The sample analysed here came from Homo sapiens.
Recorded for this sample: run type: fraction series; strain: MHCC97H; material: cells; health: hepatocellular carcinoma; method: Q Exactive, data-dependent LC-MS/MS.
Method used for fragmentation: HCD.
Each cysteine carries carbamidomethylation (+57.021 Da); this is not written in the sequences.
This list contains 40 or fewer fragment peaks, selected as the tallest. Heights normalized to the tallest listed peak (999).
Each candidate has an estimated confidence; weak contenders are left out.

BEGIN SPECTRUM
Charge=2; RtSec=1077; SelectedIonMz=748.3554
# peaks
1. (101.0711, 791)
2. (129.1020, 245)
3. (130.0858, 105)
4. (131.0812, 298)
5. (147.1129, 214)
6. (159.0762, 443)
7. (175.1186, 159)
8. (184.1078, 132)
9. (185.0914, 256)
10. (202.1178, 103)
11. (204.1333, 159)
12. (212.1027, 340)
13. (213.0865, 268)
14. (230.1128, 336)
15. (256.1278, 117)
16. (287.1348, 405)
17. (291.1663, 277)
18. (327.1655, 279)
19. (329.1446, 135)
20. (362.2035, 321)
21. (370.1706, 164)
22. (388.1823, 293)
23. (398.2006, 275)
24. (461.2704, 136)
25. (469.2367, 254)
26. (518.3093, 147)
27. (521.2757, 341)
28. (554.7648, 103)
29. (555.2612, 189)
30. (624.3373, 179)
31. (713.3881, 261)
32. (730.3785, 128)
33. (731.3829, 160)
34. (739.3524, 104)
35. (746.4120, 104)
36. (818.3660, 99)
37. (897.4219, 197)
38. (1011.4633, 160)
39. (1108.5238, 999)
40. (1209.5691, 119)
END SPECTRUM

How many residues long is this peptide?
15 residues long.

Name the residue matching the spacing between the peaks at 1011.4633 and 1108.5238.
The residue matching the gap of 97.0605 is proline (P), residue mass 97.0528.

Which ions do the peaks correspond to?
imm Q = 101.0711 | y1-H2O = 129.1020 | y1-NH3 = 130.0858 | a2 = 131.0812 | y1 = 147.1129 | b2 = 159.0762 | PN-CO internal = 184.1078 | QT-CO internal = 202.1178 | y2 = 204.1333 | PN internal = 212.1027 | QT internal = 230.1128 | b3 = 287.1348 | y3 = 291.1663 | QTP internal = 327.1655 | y4 = 362.2035 | b4-H2O = 370.1706 | b4 = 388.1823 | AQTP internal = 398.2006 | y5 = 461.2704 | y11++ = 554.7648 | y6 = 624.3373 | y7 = 739.3524 | y9 = 897.4219 | y10 = 1011.4633 | y11 = 1108.5238 | y12 = 1209.5691

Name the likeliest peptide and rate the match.
SAQTPNGTDYVASGK [99%]

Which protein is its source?
Protein PRRC2C (PRRC2C, Q9Y520), residues 1962 to 1976.

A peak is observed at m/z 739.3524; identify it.
The ion at m/z 739.3524 is y7, corresponding to the last 7 residues (DYVASGK), charge 1+.

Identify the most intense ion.
The signal at m/z 1108.5238 corresponds to y11, namely the last 11 residues (PNGTDYVASGK), charge 1+.

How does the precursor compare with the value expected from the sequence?
The error is +0.8 ppm relative to the theoretical m/z of 748.3548.